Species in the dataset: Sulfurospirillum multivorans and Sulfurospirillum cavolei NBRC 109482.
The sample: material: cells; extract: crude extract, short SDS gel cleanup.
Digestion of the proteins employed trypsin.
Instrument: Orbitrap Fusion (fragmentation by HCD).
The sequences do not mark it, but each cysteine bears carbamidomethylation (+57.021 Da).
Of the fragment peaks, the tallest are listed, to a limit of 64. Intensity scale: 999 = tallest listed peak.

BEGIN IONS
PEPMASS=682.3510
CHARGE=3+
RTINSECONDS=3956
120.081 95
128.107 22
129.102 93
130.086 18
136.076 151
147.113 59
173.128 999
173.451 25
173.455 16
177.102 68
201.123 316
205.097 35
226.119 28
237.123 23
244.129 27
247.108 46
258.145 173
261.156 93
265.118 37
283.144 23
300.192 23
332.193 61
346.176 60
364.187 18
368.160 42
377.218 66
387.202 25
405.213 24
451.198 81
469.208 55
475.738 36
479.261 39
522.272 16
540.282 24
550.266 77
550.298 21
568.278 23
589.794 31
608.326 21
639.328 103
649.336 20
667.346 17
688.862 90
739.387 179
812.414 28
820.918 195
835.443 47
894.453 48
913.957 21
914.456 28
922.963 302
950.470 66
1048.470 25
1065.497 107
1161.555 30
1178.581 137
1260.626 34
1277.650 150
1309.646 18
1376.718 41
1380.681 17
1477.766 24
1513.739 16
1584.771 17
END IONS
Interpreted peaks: 147.113 y1+; 261.156 y2+; 332.193 y3+; 479.261 y4+; 550.298 y5+; 835.443 y7+; 950.470 y8+; 475.738 y8++; 1065.497 y9+; 1178.581 y10+; 589.794 y10++; 1277.650 y11+; 639.328 y11++; 1376.718 y12+; 688.862 y12++; 1477.766 y13+; 739.387 y13++; 820.918 y14++; 894.453 y15++; 922.963 y16++; 201.123 b2+; 258.145 b3+; 405.213 b4+; 568.278 b5+; 129.102 y1-H2O+; 130.086 y1-NH3+; 244.129 y2-NH3+; 1048.470 y9-NH3+; 1161.555 y10-NH3+; 1260.626 y11-NH3+; 913.957 y16-H2O++; 914.456 y16-NH3++; 387.202 b4-H2O+; 550.266 b5-H2O+; 173.128 a2+; 377.218 a4+; 540.282 a5+; 177.102 internal-GF-CO; 205.097 internal-GF; 237.123 internal-YT-CO; 247.108 internal-YT-H2O; 265.118 internal-YT; 300.192 internal-TVV; 346.176 internal-YTV-H2O; 364.187 internal-YTV; 368.160 internal-GFY; 469.208 internal-GFYT; 120.081 Imm-F; 136.076 Imm-Y
Top candidate: SLGFYTVVIDDREAFANK
Confidence in the match: moderate
Alternatives: SLGFYTVVLDDREAFANK (very weak)
Neutral mass: 2044.031 Da